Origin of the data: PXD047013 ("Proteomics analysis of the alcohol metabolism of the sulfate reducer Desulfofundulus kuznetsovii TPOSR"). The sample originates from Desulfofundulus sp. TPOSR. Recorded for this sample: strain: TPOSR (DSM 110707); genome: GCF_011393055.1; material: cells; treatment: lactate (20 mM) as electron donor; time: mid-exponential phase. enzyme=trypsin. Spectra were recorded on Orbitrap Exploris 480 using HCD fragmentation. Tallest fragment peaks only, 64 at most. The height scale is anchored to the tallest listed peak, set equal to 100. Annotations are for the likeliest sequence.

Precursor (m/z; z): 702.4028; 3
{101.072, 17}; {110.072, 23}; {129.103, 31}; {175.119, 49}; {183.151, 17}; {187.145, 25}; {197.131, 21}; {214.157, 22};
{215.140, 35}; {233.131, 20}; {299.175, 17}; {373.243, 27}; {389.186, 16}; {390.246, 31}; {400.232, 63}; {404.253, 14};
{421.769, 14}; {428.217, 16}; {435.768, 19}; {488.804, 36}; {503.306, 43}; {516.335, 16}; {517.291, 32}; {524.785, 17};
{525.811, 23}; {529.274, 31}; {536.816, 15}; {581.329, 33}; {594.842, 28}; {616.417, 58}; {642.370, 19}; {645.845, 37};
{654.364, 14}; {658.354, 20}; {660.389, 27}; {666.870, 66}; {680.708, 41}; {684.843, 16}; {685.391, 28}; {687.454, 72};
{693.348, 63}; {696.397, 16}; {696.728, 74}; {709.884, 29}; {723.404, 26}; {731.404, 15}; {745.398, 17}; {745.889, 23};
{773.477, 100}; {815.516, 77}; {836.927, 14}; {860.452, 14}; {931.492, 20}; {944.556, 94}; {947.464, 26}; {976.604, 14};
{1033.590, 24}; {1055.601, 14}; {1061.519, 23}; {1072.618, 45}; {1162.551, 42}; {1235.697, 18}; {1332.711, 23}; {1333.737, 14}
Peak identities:
ion	m/z
y1 +R	175.119
y3 +SK	390.246
y5 +LL	616.417
y6 +A	687.454
y7 +Q	815.516
y8 +E	944.556
y9 +Q	1072.618
y9++	536.816
y10 +Y	1235.697
y11 +P	1332.711
y11++	666.870
y12++ +L	723.404
b5	660.389
b6 +L	773.477
b7++ +P	435.768
b8 +Y	1033.590
b8++	517.291
b9++ +Q	581.329
b10++ +E	645.845
b11++ +Q	709.884
b12++ +A	745.398
y9-NH3	1055.601
y11-NH3++	658.354
b5-H2O	642.370
precursor-H2O+++	696.397
precursor-NH3+++	696.728
PYQ internal	389.186
RDK internal	400.232
imm. Q	101.072
Likeliest peptide: FRDKILPYQEQALLSKR - 0.99
PTMs: none; Monoisotopic mass: 2104.1793 Da; Share of listed intensity explained: 57%; Bond coverage: 10 of 16; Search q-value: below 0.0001; Source protein: DNA polymerase I (polA, A0A1M6FAG6); Protein positions: 226-242; Precursor neutral mass: 2104.187 Da